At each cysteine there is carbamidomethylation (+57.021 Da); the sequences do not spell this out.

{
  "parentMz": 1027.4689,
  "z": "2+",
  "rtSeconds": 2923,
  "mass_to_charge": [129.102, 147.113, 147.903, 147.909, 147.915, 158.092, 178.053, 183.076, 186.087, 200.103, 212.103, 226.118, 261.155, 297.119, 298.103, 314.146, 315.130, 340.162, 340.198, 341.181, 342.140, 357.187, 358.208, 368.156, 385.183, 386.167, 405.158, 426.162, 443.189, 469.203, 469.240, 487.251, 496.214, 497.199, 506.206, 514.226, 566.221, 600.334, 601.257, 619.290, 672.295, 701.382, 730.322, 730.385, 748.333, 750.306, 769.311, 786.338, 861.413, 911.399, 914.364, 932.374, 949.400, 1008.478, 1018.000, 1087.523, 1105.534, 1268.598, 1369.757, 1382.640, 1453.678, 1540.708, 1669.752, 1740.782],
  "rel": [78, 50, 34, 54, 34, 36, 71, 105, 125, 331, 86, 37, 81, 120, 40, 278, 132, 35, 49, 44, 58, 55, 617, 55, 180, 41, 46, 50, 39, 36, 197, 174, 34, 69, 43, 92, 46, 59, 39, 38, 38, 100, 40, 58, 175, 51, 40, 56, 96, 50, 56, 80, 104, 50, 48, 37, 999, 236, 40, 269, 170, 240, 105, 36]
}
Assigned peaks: y1 at 147.113, y2 at 261.155, y3 at 358.208, y4 at 487.251, y5 at 600.334, y6 at 701.382, y7 at 861.413, y8 at 1008.478, y9 at 1105.534, y10 at 1268.598, y11 at 1382.640, y12 at 1453.678, y13 at 1540.708, y14 at 1669.752, y15 at 1740.782, b2 at 200.103, b3 at 314.146, b4 at 385.183, b5 at 514.226, b6 at 601.257, b7 at 672.295, b8 at 786.338, b9 at 949.400, y1-H2O at 129.102, y3-H2O at 340.198, y3-NH3 at 341.181, y4-H2O at 469.240, y9-H2O at 1087.523, b2-NH3 at 183.076, b3-NH3 at 297.119, b4-NH3 at 368.156, b5-H2O at 496.214, b5-NH3 at 497.199, b8-NH3 at 769.311, b9-NH3 at 932.374, a4 at 357.187, internal NA-CO at 158.092, internal NA at 186.087, internal PN at 212.103, internal NAE at 315.130, internal PFC at 405.158, internal QNAE at 443.189, internal PFCT at 506.206, internal PFCTI at 619.290, internal PFCTIE at 748.333
Proposed peptide: AQNAESANYPFCTIEPNK, probability 0.99
Molecular formula: C88H132N24O31S
Share of listed intensity explained: 87%
Bonds covered: 16 of 17
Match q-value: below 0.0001

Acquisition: The study's record names Sulfurospirillum multivorans and Sulfurospirillum cavolei NBRC 109482. The sample: material: cells; extract: crude extract, short SDS gel cleanup. Digestion protease: trypsin. Acquisition details: instrument Orbitrap Fusion, fragmentation HCD.